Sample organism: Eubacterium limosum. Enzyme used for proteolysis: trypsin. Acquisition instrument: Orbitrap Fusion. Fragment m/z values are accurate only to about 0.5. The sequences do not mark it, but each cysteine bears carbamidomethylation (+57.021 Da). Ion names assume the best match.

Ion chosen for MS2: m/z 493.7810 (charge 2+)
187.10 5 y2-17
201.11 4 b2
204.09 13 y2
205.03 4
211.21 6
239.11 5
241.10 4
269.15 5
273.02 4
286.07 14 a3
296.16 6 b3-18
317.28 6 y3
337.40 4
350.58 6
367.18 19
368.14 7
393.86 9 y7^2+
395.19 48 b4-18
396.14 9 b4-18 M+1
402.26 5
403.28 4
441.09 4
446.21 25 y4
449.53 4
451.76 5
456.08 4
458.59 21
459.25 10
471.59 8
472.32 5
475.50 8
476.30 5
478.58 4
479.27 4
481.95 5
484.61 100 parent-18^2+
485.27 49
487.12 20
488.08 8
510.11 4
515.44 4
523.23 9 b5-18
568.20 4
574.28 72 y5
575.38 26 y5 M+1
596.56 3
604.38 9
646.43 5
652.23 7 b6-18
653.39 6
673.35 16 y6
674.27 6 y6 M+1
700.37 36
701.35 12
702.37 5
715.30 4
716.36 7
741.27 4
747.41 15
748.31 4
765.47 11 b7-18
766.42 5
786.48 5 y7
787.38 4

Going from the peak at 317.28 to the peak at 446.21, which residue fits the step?
Measured gap 128.93 versus residue mass 129.04: a match to glutamate (E).

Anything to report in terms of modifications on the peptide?
Negative.

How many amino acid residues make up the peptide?
9 residues long.

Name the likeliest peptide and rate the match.
EALVQELGK, probability 99%